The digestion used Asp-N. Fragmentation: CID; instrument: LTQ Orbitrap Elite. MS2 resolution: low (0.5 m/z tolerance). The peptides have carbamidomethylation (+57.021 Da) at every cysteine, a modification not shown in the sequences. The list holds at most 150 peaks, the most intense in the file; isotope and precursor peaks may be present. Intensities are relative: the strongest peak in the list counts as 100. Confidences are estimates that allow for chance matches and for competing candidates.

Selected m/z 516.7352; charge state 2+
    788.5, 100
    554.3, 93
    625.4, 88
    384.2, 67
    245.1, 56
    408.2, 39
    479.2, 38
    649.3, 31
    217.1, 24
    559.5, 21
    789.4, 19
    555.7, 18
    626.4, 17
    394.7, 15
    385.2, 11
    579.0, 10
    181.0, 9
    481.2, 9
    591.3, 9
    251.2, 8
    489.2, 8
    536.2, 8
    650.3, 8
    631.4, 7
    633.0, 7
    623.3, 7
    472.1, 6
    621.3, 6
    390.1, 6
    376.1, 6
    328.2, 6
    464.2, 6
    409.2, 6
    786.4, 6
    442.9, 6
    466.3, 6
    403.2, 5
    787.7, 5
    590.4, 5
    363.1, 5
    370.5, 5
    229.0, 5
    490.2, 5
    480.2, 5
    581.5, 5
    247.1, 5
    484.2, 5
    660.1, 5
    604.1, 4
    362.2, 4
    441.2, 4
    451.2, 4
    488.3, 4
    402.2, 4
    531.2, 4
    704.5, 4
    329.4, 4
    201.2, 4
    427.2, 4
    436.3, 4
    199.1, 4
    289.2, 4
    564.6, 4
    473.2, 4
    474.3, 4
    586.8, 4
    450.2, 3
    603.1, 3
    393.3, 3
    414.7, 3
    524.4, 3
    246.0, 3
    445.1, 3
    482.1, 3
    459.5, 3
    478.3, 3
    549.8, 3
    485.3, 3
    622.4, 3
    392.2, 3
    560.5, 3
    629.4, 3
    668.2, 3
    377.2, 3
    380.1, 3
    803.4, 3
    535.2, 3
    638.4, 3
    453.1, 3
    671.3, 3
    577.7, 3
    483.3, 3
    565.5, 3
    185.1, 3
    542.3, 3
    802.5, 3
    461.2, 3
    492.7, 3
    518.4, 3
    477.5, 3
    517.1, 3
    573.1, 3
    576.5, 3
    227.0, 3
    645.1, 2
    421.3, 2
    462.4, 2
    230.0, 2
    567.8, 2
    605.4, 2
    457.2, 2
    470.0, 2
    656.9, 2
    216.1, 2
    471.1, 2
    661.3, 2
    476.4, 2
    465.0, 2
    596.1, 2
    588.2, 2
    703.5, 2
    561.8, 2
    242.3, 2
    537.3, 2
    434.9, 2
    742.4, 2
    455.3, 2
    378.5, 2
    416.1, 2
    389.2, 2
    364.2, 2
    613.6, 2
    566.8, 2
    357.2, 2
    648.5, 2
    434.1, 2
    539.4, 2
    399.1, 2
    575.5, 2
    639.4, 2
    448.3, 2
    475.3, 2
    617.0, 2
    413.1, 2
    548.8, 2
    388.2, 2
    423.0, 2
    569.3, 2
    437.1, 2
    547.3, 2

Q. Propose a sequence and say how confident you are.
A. DEYAGIHLD
Assignment confidence: very high, 99%

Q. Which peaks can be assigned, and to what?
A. {"247.1": "y2+", "384.2": "y3+", "554.3": "y5+", "625.4": "y6+", "788.5": "y7+", "394.7": "y7++", "245.1": "b2+", "408.2": "b3+", "479.2": "b4+", "536.2": "b5+", "649.3": "b6+", "786.4": "b7+", "461.2": "b4-H2O+", "217.1": "a2+", "385.2": "y3+ 13C", "409.2": "b3+ 13C", "480.2": "b4+ 13C", "537.3": "b5+ 13C", "626.4": "y6+ 13C", "650.3": "b6+ 13C", "789.4": "y7+ 13C"}

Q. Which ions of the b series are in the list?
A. b2, b3, b4, b5, b6 and b7.

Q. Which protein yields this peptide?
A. Protein arg11, mitochondrial (arg11, P31318), residues 877 to 885.